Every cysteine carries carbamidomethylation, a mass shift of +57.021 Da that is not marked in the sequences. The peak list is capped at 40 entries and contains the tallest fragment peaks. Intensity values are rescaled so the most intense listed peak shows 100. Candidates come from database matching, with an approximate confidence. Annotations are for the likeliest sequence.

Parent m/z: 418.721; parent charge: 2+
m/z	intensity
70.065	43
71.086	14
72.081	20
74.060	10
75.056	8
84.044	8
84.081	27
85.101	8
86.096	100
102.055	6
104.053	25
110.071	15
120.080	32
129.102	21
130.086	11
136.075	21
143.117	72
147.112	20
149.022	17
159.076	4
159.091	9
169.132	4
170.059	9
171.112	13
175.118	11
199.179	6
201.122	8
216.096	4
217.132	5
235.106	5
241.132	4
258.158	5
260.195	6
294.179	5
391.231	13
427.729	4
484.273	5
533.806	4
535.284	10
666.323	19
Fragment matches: 147.11 = y1 | 294.18 = y2 | 391.23 = y3 | 535.28 = y5 | 666.32 = y6 | 171.11 = b2 | 129.10 = y1-H2O | 130.09 = y1-NH3 | 143.12 = a2 | 70.07 = immonium P | 84.08 = immonium K-NH3 | 86.10 = immonium L/I | 104.05 = immonium M | 120.08 = immonium F
Peptide matches:
1) GIMGSPFK - 0.99
Modified residues: none; Chemical formula: C38H61N9O10S; Explained intensity: 65%; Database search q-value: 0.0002; Protein match: Glycine cleavage system P protein (GLDC, A0A671UIU6); Taxon: Sparus aurata; Neutral mass: 835.427 Da

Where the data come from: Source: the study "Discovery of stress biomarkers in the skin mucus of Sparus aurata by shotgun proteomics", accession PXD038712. In terms of species, the sample is from Sparus aurata. The proteins underwent trypsin digestion. MS used: Q Exactive.